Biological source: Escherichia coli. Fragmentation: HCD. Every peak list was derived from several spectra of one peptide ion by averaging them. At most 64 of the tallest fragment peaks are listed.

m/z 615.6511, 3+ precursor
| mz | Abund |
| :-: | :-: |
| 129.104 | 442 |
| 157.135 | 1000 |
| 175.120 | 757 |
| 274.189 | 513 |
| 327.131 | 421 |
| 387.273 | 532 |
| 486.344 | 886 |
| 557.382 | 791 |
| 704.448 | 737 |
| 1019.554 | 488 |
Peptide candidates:
  AISDPDNIDAEFAVLVR: high, 90%
Chemical formula: C81H129N21O28 | Calculated monoisotopic mass: 1843.9316 Da | Share of listed intensity explained: 93% | Protein: Peptidyl-lysine N-acetyltransferase PatZ (patZ, P76594) | Residues whose order the peaks leave open: A1-I8, D9-E11
Fragment assignments: a2 = 157.135, y1 = 175.120, y2 = 274.189, int PDN = 327.131, y3 = 387.273, y4 = 486.344, y5 = 557.382, y6 = 704.448, y9 = 1019.554